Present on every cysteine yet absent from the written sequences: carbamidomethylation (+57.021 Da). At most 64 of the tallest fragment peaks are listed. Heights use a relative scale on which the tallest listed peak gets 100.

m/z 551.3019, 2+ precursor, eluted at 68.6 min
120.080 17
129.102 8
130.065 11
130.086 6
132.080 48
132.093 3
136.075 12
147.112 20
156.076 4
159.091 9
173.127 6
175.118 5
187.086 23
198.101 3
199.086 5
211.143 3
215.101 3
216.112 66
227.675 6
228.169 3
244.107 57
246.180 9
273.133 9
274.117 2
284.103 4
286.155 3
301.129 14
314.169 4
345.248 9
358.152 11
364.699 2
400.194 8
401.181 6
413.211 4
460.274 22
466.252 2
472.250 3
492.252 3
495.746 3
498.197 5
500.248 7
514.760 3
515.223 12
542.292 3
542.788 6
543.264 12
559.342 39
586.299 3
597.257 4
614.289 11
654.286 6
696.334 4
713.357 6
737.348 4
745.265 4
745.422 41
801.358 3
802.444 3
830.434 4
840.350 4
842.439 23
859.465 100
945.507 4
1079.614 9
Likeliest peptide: REQEVAELK
How sure: 60%
Alternative assignments: none close
Observed mass: 1100.589 Da
Fragment matches: 129.10 [y1-H2O]; 130.09 [y1-NH3]; 147.11 [y1]; 286.16 [b2]; 460.27 [y4]; 542.29 [parent-H2O++]; 542.79 [parent-NH3++]; 559.34 [y5]; 696.33 [b6-NH3]; 713.36 [b6]

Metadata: Derived from Homo sapiens. The sample: material: colon biopsy tissue; clinical group: severe ulcerative colitis; treatment: none (no infliximab history). Protease used: trypsin. Precursors were fragmented using HCD; instrument: Orbitrap Exploris 480.